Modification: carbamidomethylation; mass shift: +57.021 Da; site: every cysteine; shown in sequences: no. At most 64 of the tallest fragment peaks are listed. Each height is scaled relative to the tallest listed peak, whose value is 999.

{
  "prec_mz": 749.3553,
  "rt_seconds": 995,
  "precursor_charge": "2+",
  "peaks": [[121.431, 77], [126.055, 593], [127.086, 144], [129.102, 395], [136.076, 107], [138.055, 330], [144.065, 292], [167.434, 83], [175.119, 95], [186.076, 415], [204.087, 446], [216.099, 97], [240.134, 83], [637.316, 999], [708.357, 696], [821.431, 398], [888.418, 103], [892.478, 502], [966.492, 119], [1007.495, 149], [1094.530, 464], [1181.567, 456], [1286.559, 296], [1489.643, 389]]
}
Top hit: TSQSSDALAPNGHGR (prob. 99%)
PTMs: none
Calculated mass: 1496.6968 Da
Matched intensity: 50%
Source protein: Synaptogyrin (DPMN_036210, A0A9D4RL96)
Residues: 130-144
Organism: Dreissena polymorpha
Measured neutral mass: 1496.696 Da
Residues whose order the peaks leave open: T1-Q3, P10-G14
Fragment assignments: 175.119 is y1 | 637.316 is y6 | 708.357 is y7 | 821.431 is y8 | 892.478 is y9 | 1007.495 is y10 | 1094.530 is y11 | 1181.567 is y12 | 216.099 is internal SQ

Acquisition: Taxonomy: Dreissena polymorpha. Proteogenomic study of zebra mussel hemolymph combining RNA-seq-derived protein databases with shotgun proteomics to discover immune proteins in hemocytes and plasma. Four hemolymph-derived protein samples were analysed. Proteins were proteolysed with trypsin. The peptides were measured on Q Exactive.